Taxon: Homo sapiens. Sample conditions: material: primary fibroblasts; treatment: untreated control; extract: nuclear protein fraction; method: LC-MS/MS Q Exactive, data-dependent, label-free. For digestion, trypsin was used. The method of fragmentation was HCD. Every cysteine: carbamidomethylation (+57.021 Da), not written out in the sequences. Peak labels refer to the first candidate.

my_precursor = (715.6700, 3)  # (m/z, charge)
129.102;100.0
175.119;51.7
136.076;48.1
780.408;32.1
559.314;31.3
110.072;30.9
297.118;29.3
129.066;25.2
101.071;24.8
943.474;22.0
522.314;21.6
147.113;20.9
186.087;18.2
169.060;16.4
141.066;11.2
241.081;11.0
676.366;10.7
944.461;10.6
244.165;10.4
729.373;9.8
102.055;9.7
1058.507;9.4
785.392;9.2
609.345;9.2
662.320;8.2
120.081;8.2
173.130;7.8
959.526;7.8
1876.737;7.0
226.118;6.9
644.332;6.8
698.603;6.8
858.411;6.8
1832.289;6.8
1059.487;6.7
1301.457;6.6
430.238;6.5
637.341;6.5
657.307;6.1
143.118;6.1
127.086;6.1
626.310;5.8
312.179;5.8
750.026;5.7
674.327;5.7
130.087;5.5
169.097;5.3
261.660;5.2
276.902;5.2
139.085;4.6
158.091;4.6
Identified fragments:
- y1 +R, 175.119
- y2 +H, 312.179
- y4 +PL, 522.314
- y4++, 261.660
- y5 +S, 609.345
- y7 +GN, 780.408
- y8 +Y, 943.474
- y9 +D, 1058.507
- y11++ +TK, 644.332
- y13++ +GL, 729.373
- y1-NH3, 158.091
- b2-H2O, 169.060
- b3-H2O, 297.118
- a1, 102.055
- int(GQ), 186.087
- imm. Q, 101.071
- imm. H, 110.072
- imm. Y, 136.076
Top hit: EGQEDQGLTKDYGNSPLHR with an M+1 precursor, likely; else EGQEDQ[Deamidated]GLTKDYGNSPLHR, unlikely
Species: Homo sapiens; Observed mass: 2143.988 Da (M+1 peak)